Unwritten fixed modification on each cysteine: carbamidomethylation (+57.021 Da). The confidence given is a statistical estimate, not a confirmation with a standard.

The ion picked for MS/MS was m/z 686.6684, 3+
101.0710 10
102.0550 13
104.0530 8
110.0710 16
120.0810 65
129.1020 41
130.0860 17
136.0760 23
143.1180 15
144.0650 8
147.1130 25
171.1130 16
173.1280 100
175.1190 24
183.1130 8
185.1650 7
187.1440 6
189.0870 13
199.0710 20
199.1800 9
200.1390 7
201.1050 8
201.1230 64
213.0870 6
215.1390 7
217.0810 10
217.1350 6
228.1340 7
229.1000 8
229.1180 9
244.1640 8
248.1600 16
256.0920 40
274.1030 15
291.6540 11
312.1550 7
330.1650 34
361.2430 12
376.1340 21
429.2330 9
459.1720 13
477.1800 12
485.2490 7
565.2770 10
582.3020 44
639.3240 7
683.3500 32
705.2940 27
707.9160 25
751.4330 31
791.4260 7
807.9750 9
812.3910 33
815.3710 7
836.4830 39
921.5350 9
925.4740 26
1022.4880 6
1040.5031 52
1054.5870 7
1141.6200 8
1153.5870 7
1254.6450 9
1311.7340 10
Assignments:
102.0550 → immonium E
104.0530 → immonium M
120.0810 → immonium F
136.0760 → immonium Y
173.1280 → a2
175.1190 → y1
183.1130 → b2-H2O
187.1440 → internal TL-CO
201.1050 → internal PM-CO
201.1230 → b2
215.1390 → internal TL
229.1000 → internal PM
229.1180 → internal VE
291.6540 → y4²⁺
312.1550 → b3-H2O
330.1650 → b3
376.1340 → internal PMM(ox)
429.2330 → b4
477.1800 → internal PMM(ox)T
485.2490 → y3
565.2770 → y4-NH3
582.3020 → y4
683.3500 → y5
705.2940 → internal PMM(ox)TLD
812.3910 → y6
925.4740 → y7
1022.4880 → y8-H2O
1040.5031 → y8
1153.5870 → y9
Best candidate: TVEVPMM(ox)TLDLETPYFR
Reliability: 60%
Other contenders: TVEVPM(ox)MTLDLETPYFR, 40%
Too few site-determining ions to place the modification firmly.
Measured neutral mass: 2056.983 Da

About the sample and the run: Enzyme used for proteolysis: trypsin. Source instrument: Q Exactive HF-X.